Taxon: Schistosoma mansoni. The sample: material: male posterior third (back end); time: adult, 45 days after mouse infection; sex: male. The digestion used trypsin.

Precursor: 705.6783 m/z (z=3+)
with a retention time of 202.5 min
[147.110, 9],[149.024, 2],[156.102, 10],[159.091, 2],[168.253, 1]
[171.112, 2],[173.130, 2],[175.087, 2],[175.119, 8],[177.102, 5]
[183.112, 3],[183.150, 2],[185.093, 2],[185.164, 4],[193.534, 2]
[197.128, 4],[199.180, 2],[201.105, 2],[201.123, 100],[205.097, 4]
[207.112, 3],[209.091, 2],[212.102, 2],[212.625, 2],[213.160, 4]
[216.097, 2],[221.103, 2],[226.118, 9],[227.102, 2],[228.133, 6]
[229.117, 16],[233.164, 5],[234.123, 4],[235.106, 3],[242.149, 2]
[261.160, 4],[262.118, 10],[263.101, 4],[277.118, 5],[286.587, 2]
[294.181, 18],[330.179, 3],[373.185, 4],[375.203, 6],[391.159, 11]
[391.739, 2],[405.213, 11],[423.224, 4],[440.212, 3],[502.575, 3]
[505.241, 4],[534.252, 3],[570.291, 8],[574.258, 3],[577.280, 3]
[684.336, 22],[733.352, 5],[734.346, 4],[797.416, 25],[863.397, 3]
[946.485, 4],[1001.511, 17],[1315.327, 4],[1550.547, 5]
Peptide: DIFDKNFSFGFLNFEFK
Probability: 0.99
PTMs: none
Elemental formula: C104H139N21O27
Calculated mass: 2114.0149 Da
Precursor error: -0.9 ppm
Share of listed intensity explained: 73%
Backbone bonds with an ion: 9 of 16
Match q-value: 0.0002
Source protein: Voltage-dependent anion-selective channel,putative (G4M1U8)
Organism: Schistosoma mansoni
Observed mass: 2114.013 Da
Residues whose order the peaks leave open: D1-I2, F3-N6, F7-F9, G10-F11
Fragment ions:
201.123  a2
797.416  y6
684.336  y5
294.181  y2
1001.511  y8
229.117  b2
405.213  y3-H2O
391.159  internal-NFE
262.118  internal-NF
147.110  y1
570.291  y4
375.203  internal-FLN
228.133  internal-LN
177.102  internal-FG-CO
233.164  internal-IF-CO
277.118  internal-FE
733.352  b6
505.241  internal-FDKN
234.123  internal-NF-CO
205.097  internal-FG
423.224  y3
263.101  internal-FD
261.160  internal-IF
863.397  b7-NH3
235.106  internal-FS
207.112  internal-FS-CO